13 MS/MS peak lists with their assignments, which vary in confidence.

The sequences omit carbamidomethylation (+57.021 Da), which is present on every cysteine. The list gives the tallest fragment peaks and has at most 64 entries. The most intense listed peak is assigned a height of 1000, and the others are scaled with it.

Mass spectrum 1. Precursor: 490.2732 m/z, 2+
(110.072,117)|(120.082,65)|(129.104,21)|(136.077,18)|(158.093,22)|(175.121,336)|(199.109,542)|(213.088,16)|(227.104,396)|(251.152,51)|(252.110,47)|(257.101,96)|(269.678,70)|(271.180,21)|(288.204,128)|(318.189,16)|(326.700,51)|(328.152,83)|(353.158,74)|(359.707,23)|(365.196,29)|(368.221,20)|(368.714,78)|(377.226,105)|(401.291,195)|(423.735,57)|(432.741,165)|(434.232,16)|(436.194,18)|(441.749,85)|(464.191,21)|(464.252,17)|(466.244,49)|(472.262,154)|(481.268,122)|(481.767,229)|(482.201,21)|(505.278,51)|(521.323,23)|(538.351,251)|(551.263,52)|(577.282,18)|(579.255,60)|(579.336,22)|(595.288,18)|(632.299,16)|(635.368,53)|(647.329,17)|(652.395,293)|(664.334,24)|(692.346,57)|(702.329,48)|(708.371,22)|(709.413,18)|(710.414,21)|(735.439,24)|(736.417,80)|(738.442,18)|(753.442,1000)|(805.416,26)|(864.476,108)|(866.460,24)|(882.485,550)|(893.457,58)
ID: PETNHLIR [very high, 99%]
Bonds covered: 7 of 7
Source protein: Cell division cycle-associated protein 2 (CDCA2, Q69YH5)
Taxon: Homo sapiens
Neutral mass: 978.532 Da
Labelled peaks: immonium H = 110.072; y1-NH3 = 158.093; y1 = 175.121; a2 = 199.109; b2 = 227.104; HL internal = 251.152; NH internal = 252.110; y4++ = 269.678; y2-NH3 = 271.180; y2 = 288.204; y5-NH3++ = 318.189; y5++ = 326.700; b3 = 328.152; TNH internal = 353.158; NHL internal = 365.196; y6-H2O++ = 368.221; y6-NH3++ = 368.714; y6++ = 377.226; y3 = 401.291; y7-H2O++ = 432.741; y7++ = 441.749; TNHL internal = 466.244; parent-H2O++ = 481.268; parent-NH3++ = 481.767; ETNH internal = 482.201; y4-NH3 = 521.323; y4 = 538.351; a5 = 551.263; b5 = 579.255; y5-NH3 = 635.368; y5 = 652.395; b6 = 692.346; y6-H2O = 735.439; y6-NH3 = 736.417; y6 = 753.442; b7 = 805.416; y7-H2O = 864.476; y7 = 882.485

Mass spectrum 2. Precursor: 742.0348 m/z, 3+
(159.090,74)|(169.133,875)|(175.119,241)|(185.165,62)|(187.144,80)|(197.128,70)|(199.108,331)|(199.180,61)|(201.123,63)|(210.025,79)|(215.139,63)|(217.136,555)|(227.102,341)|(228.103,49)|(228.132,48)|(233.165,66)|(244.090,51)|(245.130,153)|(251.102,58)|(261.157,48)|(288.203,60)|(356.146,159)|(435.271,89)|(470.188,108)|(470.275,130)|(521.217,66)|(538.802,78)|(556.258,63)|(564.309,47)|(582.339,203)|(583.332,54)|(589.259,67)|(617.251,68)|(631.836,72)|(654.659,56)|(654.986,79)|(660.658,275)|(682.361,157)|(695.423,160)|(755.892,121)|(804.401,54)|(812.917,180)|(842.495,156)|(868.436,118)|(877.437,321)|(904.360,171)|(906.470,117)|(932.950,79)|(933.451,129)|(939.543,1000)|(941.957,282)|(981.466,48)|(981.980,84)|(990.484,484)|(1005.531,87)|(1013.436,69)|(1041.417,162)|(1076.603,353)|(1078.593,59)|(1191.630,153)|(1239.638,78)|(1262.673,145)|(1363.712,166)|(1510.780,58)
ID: LMPEENFTADHPFLFFIR [very high, 99%]
Bonds covered: 16 of 17
Source protein: Leukocyte elastase inhibitor (SERPINB1, P30740)
Taxon: Homo sapiens
Neutral mass: 2223.083 Da
Labelled peaks: y1 = 175.119; PE-CO internal = 199.108; a2 = 217.136; PE internal = 227.102; EN internal = 244.090; b2 = 245.130; y2 = 288.203; PEE internal = 356.146; y3 = 435.271; PEEN internal = 470.188; y7++ = 470.275; y8++ = 538.802; y4 = 582.339; y10++ = 631.836; y16+++ = 660.658; y11++ = 682.361; y5 = 695.423; y12++ = 755.892; y13-NH3++ = 804.401; y13++ = 812.917; y6 = 842.495; y14-H2O++ = 868.436; y14++ = 877.437; y15-H2O++ = 932.950; y15-NH3++ = 933.451; y7 = 939.543; y15++ = 941.957; y16-NH3++ = 981.980; y16++ = 990.484; y8 = 1076.603; y9 = 1191.630; y10 = 1262.673; y11 = 1363.712; y12 = 1510.780

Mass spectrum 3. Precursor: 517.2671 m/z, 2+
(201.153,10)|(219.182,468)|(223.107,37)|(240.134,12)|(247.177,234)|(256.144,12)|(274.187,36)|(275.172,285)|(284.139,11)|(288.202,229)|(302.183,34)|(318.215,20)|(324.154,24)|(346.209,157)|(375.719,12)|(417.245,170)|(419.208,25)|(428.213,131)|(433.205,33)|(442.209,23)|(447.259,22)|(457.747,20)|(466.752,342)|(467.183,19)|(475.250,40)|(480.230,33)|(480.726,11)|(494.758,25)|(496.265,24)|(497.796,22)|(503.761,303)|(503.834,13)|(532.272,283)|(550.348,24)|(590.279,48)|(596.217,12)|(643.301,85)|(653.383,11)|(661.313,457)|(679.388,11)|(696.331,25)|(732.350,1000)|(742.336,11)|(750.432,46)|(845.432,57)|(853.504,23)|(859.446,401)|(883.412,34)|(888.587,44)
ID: (+42.01)-MKAEDAAKK [low, 50%] or MKAEDAAKK(+42.01) [very low, 5%] or other [low, 45%]
The fragments leave the site open.
Neutral mass: 1032.520 Da
Labelled peaks, assuming the first: b2-H2O = 284.139

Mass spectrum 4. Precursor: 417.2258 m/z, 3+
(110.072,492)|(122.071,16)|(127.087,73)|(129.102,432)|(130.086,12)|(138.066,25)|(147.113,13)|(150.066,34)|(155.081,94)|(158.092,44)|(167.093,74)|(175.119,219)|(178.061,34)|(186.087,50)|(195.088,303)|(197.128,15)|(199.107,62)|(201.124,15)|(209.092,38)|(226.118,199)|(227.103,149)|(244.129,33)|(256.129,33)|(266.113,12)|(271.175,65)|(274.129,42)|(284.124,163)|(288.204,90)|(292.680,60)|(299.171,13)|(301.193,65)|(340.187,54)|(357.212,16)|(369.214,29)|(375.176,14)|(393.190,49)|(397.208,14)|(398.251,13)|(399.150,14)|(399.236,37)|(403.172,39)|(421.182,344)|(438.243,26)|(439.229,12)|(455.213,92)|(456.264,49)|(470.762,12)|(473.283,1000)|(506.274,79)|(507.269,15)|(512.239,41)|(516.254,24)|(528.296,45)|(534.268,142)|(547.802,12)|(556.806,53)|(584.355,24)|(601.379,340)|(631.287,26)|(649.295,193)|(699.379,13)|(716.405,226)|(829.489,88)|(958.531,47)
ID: HGPELDKGQLR [very high, 99%]
Bonds covered: 9 of 10
Source protein: CD70 antigen (CD70, P32970)
Taxon: Homo sapiens
Neutral mass: 1248.656 Da
Labelled peaks: immonium H = 110.072; GP-CO internal = 127.087; GP internal = 155.081; y1-NH3 = 158.092; a2 = 167.093; y1 = 175.119; GQ internal = 186.087; b2 = 195.088; PE-CO internal = 199.107; PE-H2O internal = 209.092; PE internal = 227.103; DK internal = 244.129; GPE-H2O internal = 266.113; y2-NH3 = 271.175; b3-H2O = 274.129; GPE internal = 284.124; y2 = 288.204; y5-NH3++ = 292.680; GQL internal = 299.171; y5++ = 301.193; PEL internal = 340.187; LDK internal = 357.212; a4 = 393.190; GPEL internal = 397.208; y3-H2O = 398.251; y3-NH3 = 399.236; b4-H2O = 403.172; b4 = 421.182; PELD internal = 455.213; y8-H2O++ = 470.762; y4 = 473.283; a5 = 506.274; b5-H2O = 516.254; y9++ = 528.296; b5 = 534.268; y10-H2O++ = 547.802; y10++ = 556.806; y5-NH3 = 584.355; y5 = 601.379; b6-H2O = 631.287; b6 = 649.295; y6-NH3 = 699.379; y6 = 716.405; y7 = 829.489; y8 = 958.531

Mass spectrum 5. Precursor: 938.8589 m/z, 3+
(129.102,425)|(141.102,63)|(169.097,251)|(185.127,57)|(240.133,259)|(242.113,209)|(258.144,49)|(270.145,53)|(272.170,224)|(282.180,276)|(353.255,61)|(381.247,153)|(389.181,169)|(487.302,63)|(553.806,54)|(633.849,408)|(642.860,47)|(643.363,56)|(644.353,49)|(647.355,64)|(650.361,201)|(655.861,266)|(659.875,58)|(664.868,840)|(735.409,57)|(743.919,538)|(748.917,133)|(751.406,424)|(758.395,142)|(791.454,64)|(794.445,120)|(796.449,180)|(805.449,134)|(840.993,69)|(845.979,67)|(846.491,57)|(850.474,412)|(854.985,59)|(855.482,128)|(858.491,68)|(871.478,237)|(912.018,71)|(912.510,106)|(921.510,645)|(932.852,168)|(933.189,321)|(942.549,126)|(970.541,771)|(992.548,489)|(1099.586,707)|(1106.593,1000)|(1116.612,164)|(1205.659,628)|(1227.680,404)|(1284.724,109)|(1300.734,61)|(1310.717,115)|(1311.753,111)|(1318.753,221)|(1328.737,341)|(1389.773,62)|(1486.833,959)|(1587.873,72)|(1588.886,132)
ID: (+42.01)-AQFVRNLVEKTPALVNAAVTYSKPR [very high, 99%]
Bonds covered: 20 of 24
Source protein: ATP synthase F(0) complex subunit g, mitochondrial (ATP5MG, O75964)
Taxon: Homo sapiens
Neutral mass: 2813.555 Da
Labelled peaks: PA-CO internal = 141.102; PA internal = 169.097; AL internal = 185.127; EK-H2O internal = 240.133; b2 = 242.113; EK internal = 258.144; TPA internal = 270.145; y2 = 272.170; PAL internal = 282.180; PALV internal = 381.247; b3 = 389.181; y4 = 487.302; y10++ = 553.806; b5 = 644.353; y5 = 650.361; b11-H2O++ = 655.861; y12++ = 659.875; b11++ = 664.868; y14-NH3++ = 735.409; y14++ = 743.919; b13++ = 748.917; y6 = 751.406; b6 = 758.395; y15++ = 794.445; b14-H2O++ = 796.449; b14++ = 805.449; b15-H2O++ = 845.979; y7 = 850.474; b15++ = 854.985; y16++ = 858.491; b7 = 871.478; b16++ = 912.018; y8 = 921.510; parent-H2O+++ = 932.852; parent-NH3+++ = 933.189; a8 = 942.549; b8 = 970.541; y9 = 992.548; b9 = 1099.586; y10 = 1106.593; y11 = 1205.659; b10 = 1227.680; y12-H2O = 1300.734; b11-H2O = 1310.717; y12 = 1318.753; b11 = 1328.737; y13 = 1389.773; y14 = 1486.833; y15 = 1587.873; y15 iso1 = 1588.886

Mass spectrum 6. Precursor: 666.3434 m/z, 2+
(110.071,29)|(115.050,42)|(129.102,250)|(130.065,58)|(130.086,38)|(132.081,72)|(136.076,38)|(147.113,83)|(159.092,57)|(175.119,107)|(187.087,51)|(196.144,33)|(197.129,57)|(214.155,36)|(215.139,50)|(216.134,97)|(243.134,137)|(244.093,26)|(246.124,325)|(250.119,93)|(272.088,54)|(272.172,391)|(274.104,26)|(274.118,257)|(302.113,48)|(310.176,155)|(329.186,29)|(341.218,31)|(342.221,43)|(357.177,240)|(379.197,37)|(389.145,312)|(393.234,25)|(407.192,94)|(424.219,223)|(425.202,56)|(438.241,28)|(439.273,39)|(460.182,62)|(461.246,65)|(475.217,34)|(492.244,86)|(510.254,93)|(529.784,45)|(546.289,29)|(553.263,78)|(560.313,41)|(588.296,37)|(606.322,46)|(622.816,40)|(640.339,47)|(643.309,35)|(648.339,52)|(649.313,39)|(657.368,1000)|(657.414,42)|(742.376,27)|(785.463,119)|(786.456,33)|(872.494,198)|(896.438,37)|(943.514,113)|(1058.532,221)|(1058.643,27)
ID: SWDASKPVTNAR [very high, 99%]
Bonds covered: 9 of 11
Source protein: Filamin-A (FLNA, P21333)
Taxon: Homo sapiens
Neutral mass: 1330.672 Da
Labelled peaks: immonium W = 159.092; y1 = 175.119; PV internal = 197.129; SK internal = 216.134; a2 = 246.124; DAS internal = 274.104; b2 = 274.118; WD internal = 302.113; y6++ = 329.186; b3 = 389.145; y7++ = 393.234; b4 = 460.182; y4 = 461.246; y10++ = 529.784; y5 = 560.313; y11++ = 622.816; y6-NH3 = 640.339; y6 = 657.368; y7 = 785.463; y8 = 872.494

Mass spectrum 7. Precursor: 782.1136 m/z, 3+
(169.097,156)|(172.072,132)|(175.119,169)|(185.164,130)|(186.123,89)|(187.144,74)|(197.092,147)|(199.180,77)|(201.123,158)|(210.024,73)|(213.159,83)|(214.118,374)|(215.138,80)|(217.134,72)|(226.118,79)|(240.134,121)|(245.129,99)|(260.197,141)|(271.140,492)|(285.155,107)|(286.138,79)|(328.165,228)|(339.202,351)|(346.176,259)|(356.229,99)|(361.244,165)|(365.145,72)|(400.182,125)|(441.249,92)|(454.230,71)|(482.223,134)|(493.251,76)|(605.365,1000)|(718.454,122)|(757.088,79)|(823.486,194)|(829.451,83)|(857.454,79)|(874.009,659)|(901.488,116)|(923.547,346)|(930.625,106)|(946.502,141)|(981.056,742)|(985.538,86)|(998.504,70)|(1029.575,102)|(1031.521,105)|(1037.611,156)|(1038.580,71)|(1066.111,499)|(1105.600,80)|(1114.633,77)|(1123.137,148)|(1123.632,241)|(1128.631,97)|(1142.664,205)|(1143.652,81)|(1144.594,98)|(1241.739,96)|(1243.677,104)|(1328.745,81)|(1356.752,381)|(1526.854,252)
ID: VNGLDVTSLRPFDLVIPFTIK [very high, 99%]
Bonds covered: 11 of 20
Source protein: Filamin-A (FLNA, P21333)
Taxon: Homo sapiens
Neutral mass: 2343.319 Da
Labelled peaks: NG internal = 172.072; LV-CO internal = 185.164; a2 = 186.123; TI-CO internal = 187.144; b2-NH3 = 197.092; VT internal = 201.123; LV internal = 213.159; b2 = 214.118; TI internal = 215.138; PF-CO internal = 217.134; PF internal = 245.129; y2 = 260.197; b3 = 271.140; NGL internal = 285.155; GLD internal = 286.138; PFT-H2O internal = 328.165; PFT internal = 346.176; y3 = 361.244; NGLD internal = 400.182; b5-NH3 = 482.223; y5 = 605.365; y6 = 718.454; y14++ = 823.486; y15++ = 874.009; y16++ = 923.547; y17++ = 981.056; y19++ = 1066.111; y20++ = 1123.137; y20++ iso1 = 1123.632

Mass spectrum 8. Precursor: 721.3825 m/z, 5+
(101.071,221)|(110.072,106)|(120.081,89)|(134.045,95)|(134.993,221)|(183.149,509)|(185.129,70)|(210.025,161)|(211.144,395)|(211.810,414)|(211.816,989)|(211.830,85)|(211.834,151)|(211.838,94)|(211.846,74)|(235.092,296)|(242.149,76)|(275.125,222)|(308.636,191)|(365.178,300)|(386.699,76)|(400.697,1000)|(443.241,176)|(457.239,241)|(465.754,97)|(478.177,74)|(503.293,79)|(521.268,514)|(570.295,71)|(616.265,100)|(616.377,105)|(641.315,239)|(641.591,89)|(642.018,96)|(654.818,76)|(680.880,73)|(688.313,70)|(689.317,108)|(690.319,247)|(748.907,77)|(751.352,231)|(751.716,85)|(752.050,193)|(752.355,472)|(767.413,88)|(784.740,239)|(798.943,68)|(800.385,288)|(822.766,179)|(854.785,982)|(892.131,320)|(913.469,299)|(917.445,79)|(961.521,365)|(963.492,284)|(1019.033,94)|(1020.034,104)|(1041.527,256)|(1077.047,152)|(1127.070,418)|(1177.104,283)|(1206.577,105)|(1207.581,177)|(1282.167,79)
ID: HHPPM(+15.99)IALQPLVTDDPTQVHHHQEVILVQTR [high, 90%]
Bonds covered: 13 of 30
Source protein: Transcriptional repressor protein YY1 (YY1, P25490)
Taxon: Homo sapiens
Neutral mass: 3601.876 Da
Labelled peaks: immonium Q = 101.071; immonium H = 110.072; PL-CO internal = 183.149; IA internal = 185.129; PL internal = 211.144; LQ internal = 242.149; b2 = 275.125; b5++ = 308.636; b6++ = 365.178; b7++ = 400.697; b8++ = 457.239; y4 = 503.293; b9++ = 521.268; b5 = 616.265; y5 = 616.377; PLVTDD internal = 641.315; y12++ = 748.907; y19+++ = 751.716; y19+++ iso1 = 752.050; y20+++ = 784.740; b7 = 800.385; y22+++ = 854.785; b8 = 913.469; y16++ = 961.521; y17++ = 1019.033; b9 = 1041.527; y19++ = 1127.070

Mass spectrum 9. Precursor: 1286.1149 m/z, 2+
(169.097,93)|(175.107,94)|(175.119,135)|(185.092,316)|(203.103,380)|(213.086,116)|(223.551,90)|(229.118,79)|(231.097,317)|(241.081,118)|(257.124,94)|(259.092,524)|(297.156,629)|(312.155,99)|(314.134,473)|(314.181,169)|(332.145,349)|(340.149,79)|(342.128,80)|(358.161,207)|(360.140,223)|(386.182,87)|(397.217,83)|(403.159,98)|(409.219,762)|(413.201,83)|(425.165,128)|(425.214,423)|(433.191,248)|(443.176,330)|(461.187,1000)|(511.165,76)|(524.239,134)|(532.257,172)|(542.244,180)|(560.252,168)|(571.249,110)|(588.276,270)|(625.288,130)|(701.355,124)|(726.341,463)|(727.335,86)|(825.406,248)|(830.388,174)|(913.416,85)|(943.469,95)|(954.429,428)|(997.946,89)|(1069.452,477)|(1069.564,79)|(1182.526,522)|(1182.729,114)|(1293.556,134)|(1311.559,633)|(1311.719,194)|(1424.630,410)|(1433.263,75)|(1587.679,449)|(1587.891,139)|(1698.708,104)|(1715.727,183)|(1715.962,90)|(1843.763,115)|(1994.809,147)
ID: TTEEVPAQQYLEIDEVTTDSFR [high, 90%]
Bonds covered: 9 of 21
Source protein: Collagen alpha-1(XIV) chain (COL14A1, Q05707)
Taxon: Homo sapiens
Neutral mass: 2570.215 Da
Labelled peaks: a2 = 175.107; y1 = 175.119; b2-H2O = 185.092; b2 = 203.103; PAQ internal = 297.156; b3-H2O = 314.134; b3 = 332.145; EEV-H2O internal = 340.149; TEE-H2O internal = 342.128; EEV internal = 358.161; TEE internal = 360.140; y3 = 409.219; PAQQ internal = 425.214; a4 = 433.191; b4-H2O = 443.176; b4 = 461.187; a5 = 532.257; b5-H2O = 542.244; b5 = 560.252; PAQQY internal = 588.276; y5 = 625.288; y6 = 726.341; y7 = 825.406

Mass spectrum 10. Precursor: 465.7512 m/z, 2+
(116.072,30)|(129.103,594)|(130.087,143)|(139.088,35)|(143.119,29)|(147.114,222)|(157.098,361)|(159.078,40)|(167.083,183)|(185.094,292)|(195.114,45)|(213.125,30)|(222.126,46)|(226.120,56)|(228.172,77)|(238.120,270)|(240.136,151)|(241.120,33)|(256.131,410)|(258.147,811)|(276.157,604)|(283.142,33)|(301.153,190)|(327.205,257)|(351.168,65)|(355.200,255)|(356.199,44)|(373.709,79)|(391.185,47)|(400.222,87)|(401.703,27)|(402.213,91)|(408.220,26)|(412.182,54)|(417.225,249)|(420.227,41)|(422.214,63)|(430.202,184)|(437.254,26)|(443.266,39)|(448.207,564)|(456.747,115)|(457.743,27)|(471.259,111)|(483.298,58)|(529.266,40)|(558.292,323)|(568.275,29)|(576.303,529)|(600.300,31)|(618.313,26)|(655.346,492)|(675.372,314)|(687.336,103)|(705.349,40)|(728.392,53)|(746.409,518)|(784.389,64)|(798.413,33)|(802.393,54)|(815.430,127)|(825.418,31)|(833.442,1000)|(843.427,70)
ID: PSAVKGDEK [very high, 99%]
Bonds covered: 8 of 8
Source protein: Nuclear inhibitor of protein phosphatase 1 (PPP1R8, Q12972)
Taxon: Homo sapiens
Neutral mass: 929.488 Da
Labelled peaks: y1-H2O = 129.103; y1-NH3 = 130.087; y1 = 147.114; a2 = 157.098; SA internal = 159.078; b2-H2O = 167.083; b2 = 185.094; VK internal = 228.172; b3-H2O = 238.120; b3 = 256.131; y2-H2O = 258.147; y2 = 276.157; KGD internal = 301.153; a4 = 327.205; b4 = 355.200; y7++ = 373.709; y3 = 391.185; VKGD internal = 400.222; y8-H2O++ = 408.220; y8++ = 417.225; y4 = 448.207; parent-H2O++ = 456.747; b5 = 483.298; y5-H2O = 558.292; y5 = 576.303; b7 = 655.346; y6 = 675.372; y7 = 746.409; b8 = 784.389; y8-H2O = 815.430; y8 = 833.442

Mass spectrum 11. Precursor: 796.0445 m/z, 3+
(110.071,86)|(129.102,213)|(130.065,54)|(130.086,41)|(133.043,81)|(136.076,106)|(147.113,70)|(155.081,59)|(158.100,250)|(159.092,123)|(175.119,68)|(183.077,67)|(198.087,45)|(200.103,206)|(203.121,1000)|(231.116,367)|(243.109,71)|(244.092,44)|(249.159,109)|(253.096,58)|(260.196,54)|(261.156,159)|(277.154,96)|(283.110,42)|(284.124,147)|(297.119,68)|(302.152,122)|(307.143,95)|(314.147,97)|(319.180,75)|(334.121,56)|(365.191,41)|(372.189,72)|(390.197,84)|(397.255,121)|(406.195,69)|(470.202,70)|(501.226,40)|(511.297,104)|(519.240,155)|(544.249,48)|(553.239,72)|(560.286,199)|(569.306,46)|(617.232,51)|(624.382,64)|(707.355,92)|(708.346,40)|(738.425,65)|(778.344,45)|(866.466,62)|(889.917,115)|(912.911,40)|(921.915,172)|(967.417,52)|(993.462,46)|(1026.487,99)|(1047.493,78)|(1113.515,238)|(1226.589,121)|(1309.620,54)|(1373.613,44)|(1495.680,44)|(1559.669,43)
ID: MVAQNPGEWM(+15.99)LSCQNLNHLK [high, 90%]
Bonds covered: 9 of 19
Source protein: Ceruloplasmin (CP, P00450)
Taxon: Homo sapiens
Neutral mass: 2385.112 Da
Labelled peaks: immonium H = 110.071; y1-H2O = 129.102; y1-NH3 = 130.086; immonium C(cam) = 133.043; y1 = 147.113; immonium W = 159.092; a2 = 203.121; b2 = 231.116; y2 = 260.196; PGE internal = 284.124; b3 = 302.152; AQN internal = 314.147; LNH internal = 365.191; y3 = 397.255; PGEW internal = 470.202; y4 = 511.297; b5 = 544.249; y5 = 624.382; y6 = 738.425

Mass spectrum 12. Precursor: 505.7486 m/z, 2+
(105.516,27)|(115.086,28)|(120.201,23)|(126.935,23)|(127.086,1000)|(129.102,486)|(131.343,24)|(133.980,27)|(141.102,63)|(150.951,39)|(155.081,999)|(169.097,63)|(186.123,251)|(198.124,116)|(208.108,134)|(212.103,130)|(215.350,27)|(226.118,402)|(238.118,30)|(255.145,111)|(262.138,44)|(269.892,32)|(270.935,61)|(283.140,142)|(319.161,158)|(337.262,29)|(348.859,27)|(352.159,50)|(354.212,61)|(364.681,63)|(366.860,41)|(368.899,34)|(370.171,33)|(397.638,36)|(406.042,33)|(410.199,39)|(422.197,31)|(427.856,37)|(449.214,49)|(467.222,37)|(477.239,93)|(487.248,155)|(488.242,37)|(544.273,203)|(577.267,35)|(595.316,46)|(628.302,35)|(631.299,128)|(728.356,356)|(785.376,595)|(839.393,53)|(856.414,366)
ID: GPAGPSGPAGKD [very high, 99%]
Bonds covered: 9 of 11
Source protein: Collagen alpha-2(I) chain (COL1A2, P08123)
Taxon: Homo sapiens
Neutral mass: 1009.483 Da
Labelled peaks: a2 = 127.086; PA-CO internal = 141.102; b2 = 155.081; PA internal = 169.097; GK internal = 186.123; a3 = 198.124; b3-H2O = 208.108; b3 = 226.118; a4 = 255.145; y2 = 262.138; b4 = 283.140; y3 = 319.161; PAGK internal = 354.212; y8++ = 364.681; PAGPS internal = 410.199; b6-H2O = 449.214; b6 = 467.222; y11++ = 477.239; y5 = 487.248; y6 = 544.273; y7 = 631.299; y8 = 728.356; y9 = 785.376; y10-NH3 = 839.393; y10 = 856.414

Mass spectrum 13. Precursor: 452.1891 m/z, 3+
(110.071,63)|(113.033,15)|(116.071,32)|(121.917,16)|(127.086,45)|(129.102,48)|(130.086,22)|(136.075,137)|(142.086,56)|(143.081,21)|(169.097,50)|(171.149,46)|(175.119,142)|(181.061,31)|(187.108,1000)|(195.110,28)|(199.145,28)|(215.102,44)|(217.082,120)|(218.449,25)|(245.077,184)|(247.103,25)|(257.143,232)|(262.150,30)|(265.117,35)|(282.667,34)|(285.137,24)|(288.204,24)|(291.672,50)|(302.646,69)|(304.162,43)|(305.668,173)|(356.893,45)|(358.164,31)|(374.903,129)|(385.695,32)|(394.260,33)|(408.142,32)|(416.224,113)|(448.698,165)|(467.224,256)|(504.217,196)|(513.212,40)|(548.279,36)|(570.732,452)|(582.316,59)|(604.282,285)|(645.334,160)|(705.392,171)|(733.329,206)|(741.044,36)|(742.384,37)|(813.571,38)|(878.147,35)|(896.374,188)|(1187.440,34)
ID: DVDEYEHYER [very high, 99%]
Bonds covered: 8 of 9
Source protein: Dual specificity protein phosphatase CDC14A (CDC14A, Q9UNH5)
Taxon: Homo sapiens
Neutral mass: 1353.545 Da
Labelled peaks: immonium H = 110.071; immonium Y = 136.075; y1 = 175.119; a2 = 187.108; b2 = 215.102; DE-CO internal = 217.082; DE internal = 245.077; y4++ = 302.646; y2 = 304.162; y5-H2O++ = 358.164; DEY internal = 408.142; y6++ = 448.698; y3 = 467.224; y7-H2O++ = 504.217; y7++ = 513.212; y8++ = 570.732; y4 = 604.282; y5 = 733.329

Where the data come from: Sampled organism(s): Homo sapiens. Ion dissociation was performed by HCD.